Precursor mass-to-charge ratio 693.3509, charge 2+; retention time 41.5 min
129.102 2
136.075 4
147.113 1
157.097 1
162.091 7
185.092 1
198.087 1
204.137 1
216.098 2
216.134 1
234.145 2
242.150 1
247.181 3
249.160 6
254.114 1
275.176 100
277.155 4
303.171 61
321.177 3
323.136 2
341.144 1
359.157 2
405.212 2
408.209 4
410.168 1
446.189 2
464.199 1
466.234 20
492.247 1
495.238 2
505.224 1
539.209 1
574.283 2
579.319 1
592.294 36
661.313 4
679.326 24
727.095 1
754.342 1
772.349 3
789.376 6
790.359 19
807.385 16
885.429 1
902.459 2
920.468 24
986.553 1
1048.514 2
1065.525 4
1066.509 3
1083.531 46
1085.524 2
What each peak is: 147.113 is y1 +K | 234.145 is y2 +S | 321.177 is y3 +S | 408.209 is y4 +S | 495.238 is y5 +S | 592.294 is y6 +P | 679.326 is y7 +S | 807.385 is y8 +Q | 920.468 is y9 +I | 1083.531 is y10 +Y | 303.171 is b2 +[Delta:H(2)C(2)]-YL | 466.234 is b3 +Y | 579.319 is b4 +I | 1065.525 is b9 | 129.102 is y1-H2O | 216.134 is y2-H2O | 574.283 is y6-H2O | 661.313 is y7-H2O | 789.376 is y8-H2O | 790.359 is y8-NH3 | 902.459 is y9-H2O | 1066.509 is y10-NH3 | 162.091 is a1 | 275.176 is a2 | 157.097 is internal SP-CO | 185.092 is internal SP | 198.087 is internal QS-H2O | 216.098 is internal QS | 242.150 is internal IQ | 249.160 is internal LY-CO | 277.155 is internal LY | 359.157 is internal SPSS | 405.212 is internal YIQ | 446.189 is internal PSSSS | 492.247 is internal YIQS | 136.075 is imm. Y
Suggested sequence: [Delta:H(2)C(2)]-YLYIQSPSSSSK
Match confidence: likely, 80%
Measured neutral mass: 1384.687 Da

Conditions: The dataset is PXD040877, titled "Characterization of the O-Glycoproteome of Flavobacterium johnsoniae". In terms of species, the sample is from Flavobacterium johnsoniae UW101. The sample: strain: UW101; extract: SDS-PAGE gel bands, trypsin digest. Digest: trypsin. The peptides were measured on Orbitrap Fusion Lumos.